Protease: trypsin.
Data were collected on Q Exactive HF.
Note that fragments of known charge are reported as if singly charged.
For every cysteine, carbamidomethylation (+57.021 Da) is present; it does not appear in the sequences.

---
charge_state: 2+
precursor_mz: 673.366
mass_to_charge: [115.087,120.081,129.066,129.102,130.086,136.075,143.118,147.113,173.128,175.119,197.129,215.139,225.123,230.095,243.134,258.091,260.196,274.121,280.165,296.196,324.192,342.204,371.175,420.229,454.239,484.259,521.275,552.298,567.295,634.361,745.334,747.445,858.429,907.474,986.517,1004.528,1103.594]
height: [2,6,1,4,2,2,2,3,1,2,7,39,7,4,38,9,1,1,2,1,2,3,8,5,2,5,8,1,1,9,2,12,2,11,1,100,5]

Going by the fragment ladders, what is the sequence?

Since the precursor at m/z 673.366 has charge 2+, its neutral mass is 1344.717 Da.

y series | from C-terminus | start H2O + H+ (19.018):
y1 147.113: +128.095 = K
y2 260.196: +113.083 = L/I
y3 420.229: +160.033 = C(+57.02)
y4 521.275: +101.046 = T
y5 634.361: +113.086 = L/I
y6 747.445: +113.084 = L/I
y7 907.474: +160.029 = C(+57.02)
y8 1004.528: +97.054 = P
y9 1103.594: +99.066 = V
From: last y ion; to: whole peptide (MH+); difference: 242.13 = a gap consistent with E + L/I, or K + N

b ladder, read from the N-terminal end, beginning with a proton (1.007):
b2 243.134: +242.127 = a gap consistent with E + L/I, or K + N
b3 342.204: +99.070 = V

Sequence with mass gaps: [242.127 Da]VPCLLTCLK. Read L as L or I.

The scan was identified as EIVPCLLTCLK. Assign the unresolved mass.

EI accounts for the 242.127 gap (calc. 242.127).
Whole peptide: calculated 1344.715 Da, measured 1344.717.

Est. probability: 0.99
Identified fragments: 1004.528 is y8, 215.139 is a2, 243.134 is b2, 747.445 is y6, 907.474 is y7, 258.091 is internal-PC, 634.361 is y5, 521.275 is y4, 371.175 is internal-PCL, 225.123 is b2-H2O, 197.129 is internal-VP, 1103.594 is y9, 420.229 is y3, 484.259 is internal-PCLL, 129.102 is y1-H2O, 230.095 is internal-PC-CO, 147.113 is y1, 342.204 is b3, 745.334 is internal-PCLLTC, 454.239 is y7²⁺, 130.086 is y1-NH3, 324.192 is b3-H2O, 552.298 is y9²⁺, 274.121 is internal-CL, 260.196 is y2, 986.517 is y8-H2O